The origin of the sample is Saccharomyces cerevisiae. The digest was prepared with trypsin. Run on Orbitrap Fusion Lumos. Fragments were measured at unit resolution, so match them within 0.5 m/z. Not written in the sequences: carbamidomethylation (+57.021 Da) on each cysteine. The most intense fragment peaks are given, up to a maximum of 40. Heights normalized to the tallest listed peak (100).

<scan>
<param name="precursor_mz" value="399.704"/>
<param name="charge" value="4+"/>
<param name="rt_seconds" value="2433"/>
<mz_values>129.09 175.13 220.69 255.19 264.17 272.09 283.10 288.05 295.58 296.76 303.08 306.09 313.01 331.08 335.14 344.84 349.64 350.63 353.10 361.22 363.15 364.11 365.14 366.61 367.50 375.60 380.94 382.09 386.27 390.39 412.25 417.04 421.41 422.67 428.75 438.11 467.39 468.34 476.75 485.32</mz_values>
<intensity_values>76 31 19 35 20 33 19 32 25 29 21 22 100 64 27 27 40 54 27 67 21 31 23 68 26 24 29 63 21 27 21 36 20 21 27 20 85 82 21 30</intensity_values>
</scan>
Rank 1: SSRHPET(ph)PPPVRR
P(correct): 0.85
Other possibilities: S(ph)SRHPETPPPVRR (confidence 0.05); SS(ph)RHPETPPPVRR (confidence 0.05)
Localization is not certain.
PTMs: phosphorylation on T7
Calculated mass: 1594.7729 Da
Bonds covered: 1 of 12
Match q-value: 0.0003
From protein: ATPase histone chaperone YTA7 (YTA7, P40340)
Organism: Saccharomyces cerevisiae
Measured neutral mass: 1594.787 Da
Order taken from the database: S1-T7, P8-R13
Fragment matches, assuming the first: 361.22 -> y6++, 331.08 -> y2+ or b3+, 175.13 -> y1+ or b2+, 375.60 -> prec-H3PO4++++, 412.25 -> y3-H2O+, 422.67 -> y10+++ or b11+++, 438.11 -> b7++ or b8-H3PO4++